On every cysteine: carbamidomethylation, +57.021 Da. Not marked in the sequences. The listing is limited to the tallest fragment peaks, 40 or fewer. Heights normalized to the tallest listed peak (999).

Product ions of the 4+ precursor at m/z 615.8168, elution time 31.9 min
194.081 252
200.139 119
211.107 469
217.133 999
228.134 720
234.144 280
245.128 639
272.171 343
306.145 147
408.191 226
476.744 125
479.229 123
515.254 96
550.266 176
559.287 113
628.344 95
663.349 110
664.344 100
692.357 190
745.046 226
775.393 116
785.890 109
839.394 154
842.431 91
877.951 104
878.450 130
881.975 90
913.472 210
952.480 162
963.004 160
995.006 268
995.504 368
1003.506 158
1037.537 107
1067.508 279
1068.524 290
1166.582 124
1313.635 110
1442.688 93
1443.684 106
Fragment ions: {"234.14": "y2+", "692.36": "y6+", "839.39": "y7+", "952.48": "y8+", "476.74": "y8++", "1067.51": "y9+", "1166.58": "y10+", "1313.64": "y11+", "1442.69": "y12+", "785.89": "y13++", "842.43": "y14++", "877.95": "y15++", "913.47": "y16++", "995.01": "y17++", "1068.52": "y18++", "745.05": "y19+++", "228.13": "b2+", "775.39": "y7-CH4SO+", "1003.51": "y9-CH4SO+", "963.00": "y17-CH4SO++", "211.11": "b2-NH3+", "200.14": "a2+", "217.13": "int PF-CO", "245.13": "int PF", "306.15": "int YAA", "408.19": "int PFY", "479.23": "int PFYA", "550.27": "int PFYAA", "663.35": "int PFYAAL", "878.45": "y15++ isotope", "995.50": "y17++ isotope", "1443.68": "y12+ isotope"}
Best match: VQPFYAALKEFVDLM(ox)NSKESK
Confidence: 99%
Could also be: none in contention
Modified residues: oxidation on M15
Formula: C112H174N26O34S
Protein's organism: Homo sapiens
Observed mass: 2459.238 Da
Stretches of unproven order: V1-Q2, N16-E19, S20-K21

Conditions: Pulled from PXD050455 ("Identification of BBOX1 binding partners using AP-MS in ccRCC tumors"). In terms of species, the sample is from Homo sapiens. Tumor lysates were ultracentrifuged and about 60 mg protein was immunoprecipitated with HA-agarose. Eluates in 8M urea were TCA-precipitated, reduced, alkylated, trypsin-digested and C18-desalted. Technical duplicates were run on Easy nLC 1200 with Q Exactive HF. Recorded for this sample: material: cell-derived xenograft tumor; extract: HA-agarose immunoprecipitate, tryptic digest. The peptides result from digestion with trypsin. These are HCD spectra acquired on Q Exactive HF.